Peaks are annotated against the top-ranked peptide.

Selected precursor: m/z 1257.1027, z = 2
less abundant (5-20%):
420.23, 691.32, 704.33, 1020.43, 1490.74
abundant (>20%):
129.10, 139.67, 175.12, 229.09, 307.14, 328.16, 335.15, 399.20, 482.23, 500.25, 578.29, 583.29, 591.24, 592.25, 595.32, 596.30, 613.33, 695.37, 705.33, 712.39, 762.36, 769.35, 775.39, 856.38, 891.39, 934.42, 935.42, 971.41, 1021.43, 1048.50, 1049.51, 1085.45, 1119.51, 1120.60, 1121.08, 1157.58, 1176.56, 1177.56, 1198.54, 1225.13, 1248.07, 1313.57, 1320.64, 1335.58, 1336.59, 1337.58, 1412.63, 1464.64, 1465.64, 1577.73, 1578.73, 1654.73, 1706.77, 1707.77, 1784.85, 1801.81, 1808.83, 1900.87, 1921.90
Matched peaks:
307.14: y2
420.23: y3
583.29: y4
769.35: y6
856.38: y7
971.41: y8
1085.45: y9
1198.54: y10
1313.57: y11
1412.63: y12
1654.73: y14
1801.81: y15
1900.87: y16
229.09: b2
328.16: b3
399.20: b4
500.25: b5
613.33: b6
712.39: b7
129.10: y1-18
482.23: b5-18
595.32: b6-18
596.30: b6-17
695.37: b7-17
1784.85: b17-17
Putative peptide: NNVATLVFNQVDINDSGEYIC[Carbamidomethyl]K
Reliability: 99%
Mods: carbamidomethylation on C21
Calculated mass: 2512.1904 Da
Backbone bonds with an ion: 17 of 21
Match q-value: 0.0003
From protein: Titin (TTN, Q8WZ42)
Position in protein: 8940-8961
Precursor neutral mass: 2512.191 Da
Residues the ladder does not order: N9-Q10, G17-E18, C21-K22

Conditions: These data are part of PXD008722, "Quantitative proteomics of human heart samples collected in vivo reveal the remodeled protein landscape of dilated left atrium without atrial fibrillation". Origin (species): Homo sapiens. Experimental condition: material: right atrium biopsy; clinical group: mitral valve regurgitation; fraction: 8. Peptides were generated by digestion with trypsin. How were the spectra acquired? On Q Exactive, using HCD.